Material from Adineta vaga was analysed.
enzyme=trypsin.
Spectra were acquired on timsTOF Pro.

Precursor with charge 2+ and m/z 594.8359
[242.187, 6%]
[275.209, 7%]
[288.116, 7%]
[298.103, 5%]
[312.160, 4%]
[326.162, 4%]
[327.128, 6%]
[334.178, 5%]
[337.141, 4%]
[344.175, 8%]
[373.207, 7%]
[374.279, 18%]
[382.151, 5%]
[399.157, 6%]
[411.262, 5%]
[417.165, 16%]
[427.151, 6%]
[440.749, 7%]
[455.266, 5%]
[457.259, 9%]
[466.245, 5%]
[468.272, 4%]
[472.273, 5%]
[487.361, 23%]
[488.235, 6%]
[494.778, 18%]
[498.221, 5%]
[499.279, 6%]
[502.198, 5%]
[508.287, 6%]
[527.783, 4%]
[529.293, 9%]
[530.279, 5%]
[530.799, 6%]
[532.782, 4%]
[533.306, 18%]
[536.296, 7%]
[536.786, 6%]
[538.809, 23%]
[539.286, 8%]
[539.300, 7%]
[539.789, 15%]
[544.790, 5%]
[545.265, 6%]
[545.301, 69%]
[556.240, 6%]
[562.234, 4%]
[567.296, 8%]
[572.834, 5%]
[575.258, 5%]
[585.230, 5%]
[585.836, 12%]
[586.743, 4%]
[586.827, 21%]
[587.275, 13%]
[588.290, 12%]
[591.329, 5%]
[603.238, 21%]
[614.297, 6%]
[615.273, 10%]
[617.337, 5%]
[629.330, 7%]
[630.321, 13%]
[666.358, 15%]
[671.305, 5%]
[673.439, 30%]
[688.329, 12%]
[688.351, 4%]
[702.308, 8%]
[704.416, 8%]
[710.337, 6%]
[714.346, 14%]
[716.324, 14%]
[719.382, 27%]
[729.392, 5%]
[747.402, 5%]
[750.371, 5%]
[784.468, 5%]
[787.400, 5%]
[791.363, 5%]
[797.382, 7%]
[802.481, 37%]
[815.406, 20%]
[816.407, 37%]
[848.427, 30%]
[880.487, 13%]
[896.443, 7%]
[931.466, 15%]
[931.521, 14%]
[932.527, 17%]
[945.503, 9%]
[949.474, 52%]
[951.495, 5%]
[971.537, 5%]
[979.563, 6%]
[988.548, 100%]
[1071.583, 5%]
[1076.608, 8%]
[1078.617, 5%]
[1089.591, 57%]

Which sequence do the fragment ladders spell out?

For precursor m/z 594.8359 and charge 2+: neutral mass 1187.657 Da.

y series, C-terminal end first, starting from the mass of water plus a proton (19.018):
y2 275.209: +256.191 = maybe K + K
y3 374.279: +99.070 = V
y4 487.361: +113.082 = L/I
y5 673.439: +186.078 = W
y6 802.481: +129.042 = E
y7 931.521: +129.040 = E
y8 988.548: +57.027 = G
y9 1089.591: +101.043 = T
Beyond the last y ion, up to the whole peptide (MH+): 99.07 = V

These steps get as far as VTGEEWLV[256.191], leaving the gaps open. Read L as L or I.

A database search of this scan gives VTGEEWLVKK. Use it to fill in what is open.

- KK: calculated 256.190, observed 256.191
Total: 1187.655 Da calculated, 1187.657 Da from the precursor.

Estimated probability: 99%
Fragment assignments: y2 = 275.209 | y3 = 374.279 | y4 = 487.361 | y5 = 673.439 | y6 = 802.481 | y7 = 931.521 | y8 = 988.548 | y8^2 = 494.778 | y9 = 1089.591 | y9^2 = 545.301 | b6 = 702.308 | y6-18 = 784.468 | y7-18^2 = 457.259 | y9-18 = 1071.583 | y9-18^2 = 536.296 | y9-17^2 = 536.786 | b5-18 = 498.221 | b7-18 = 797.382 | b8-18 = 896.443 | precursor-18^2 = 585.836 | internal TGEE = 417.165